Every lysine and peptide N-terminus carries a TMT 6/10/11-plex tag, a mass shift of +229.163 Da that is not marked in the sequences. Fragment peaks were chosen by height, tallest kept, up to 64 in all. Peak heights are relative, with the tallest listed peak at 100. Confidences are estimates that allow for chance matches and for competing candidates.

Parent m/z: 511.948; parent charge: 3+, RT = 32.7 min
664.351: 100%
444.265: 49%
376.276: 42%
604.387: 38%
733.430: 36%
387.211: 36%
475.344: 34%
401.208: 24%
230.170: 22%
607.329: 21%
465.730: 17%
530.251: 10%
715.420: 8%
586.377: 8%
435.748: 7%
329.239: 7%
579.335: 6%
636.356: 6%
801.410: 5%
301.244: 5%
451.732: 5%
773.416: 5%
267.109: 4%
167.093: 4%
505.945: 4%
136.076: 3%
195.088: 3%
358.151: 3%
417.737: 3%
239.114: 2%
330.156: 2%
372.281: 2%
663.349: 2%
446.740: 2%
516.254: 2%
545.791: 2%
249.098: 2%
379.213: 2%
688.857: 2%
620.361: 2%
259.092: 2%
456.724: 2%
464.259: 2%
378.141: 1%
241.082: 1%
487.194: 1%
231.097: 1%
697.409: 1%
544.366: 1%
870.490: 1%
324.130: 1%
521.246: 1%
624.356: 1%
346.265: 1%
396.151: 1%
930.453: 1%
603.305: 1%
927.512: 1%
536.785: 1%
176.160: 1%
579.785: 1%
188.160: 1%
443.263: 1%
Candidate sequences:
  VDYGHEEVK (0.99)
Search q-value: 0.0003
Annotation:
| m/z | ion |
|---|---|
| 136.076 | immonium Y |
| 167.093 | int(GH-CO) |
| 195.088 | int(GH) |
| 230.170 | whole tag |
| 231.097 | int(EE-CO) |
| 239.114 | int(HE-CO) |
| 241.082 | int(EE-H2O) |
| 249.098 | int(HE-H2O) |
| 259.092 | int(EE) |
| 267.109 | int(HE) |
| 301.244 | a1 |
| 324.130 | int(GHE) |
| 329.239 | b1 |
| 358.151 | int(YGH) |
| 376.276 | y1 |
| 378.141 | int(HEE-H2O) |
| 396.151 | int(HEE) |
| 401.208 | b5(2+) |
| 435.748 | y5(2+) |
| 444.265 | b2 |
| 456.724 | b6-H2O(2+) |
| 464.259 | y6(2+) |
| 465.730 | b6(2+) |
| 475.344 | y2 |
| 487.194 | int(YGHE) |
| 505.945 | precursor-H2O(3+) |
| 521.246 | b7-H2O(2+) |
| 530.251 | b7(2+) |
| 536.785 | y7-H2O(2+) |
| 545.791 | y7(2+) |
| 579.335 | a3 |
| 579.785 | b8(2+) |
| 586.377 | y3-H2O |
| 603.305 | y8(2+) |
| 604.387 | y3 |
| 607.329 | b3 |
| 636.356 | a4 |
| 664.351 | b4 |
| 715.420 | y4-H2O |
| 733.430 | y4 |
| 773.416 | a5 |
| 801.410 | b5 |
| 870.490 | y5 |
| 927.512 | y6 |
| 930.453 | b6 |

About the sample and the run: The material is from Drosophila melanogaster. Sample details: run type: fraction series; strain: w1118; material: thorax (skeletal muscle), male; mixed conditions: age 1 week and 8 weeks; fraction: 3. Digestion enzyme: trypsin. These are HCD spectra acquired on Orbitrap Fusion.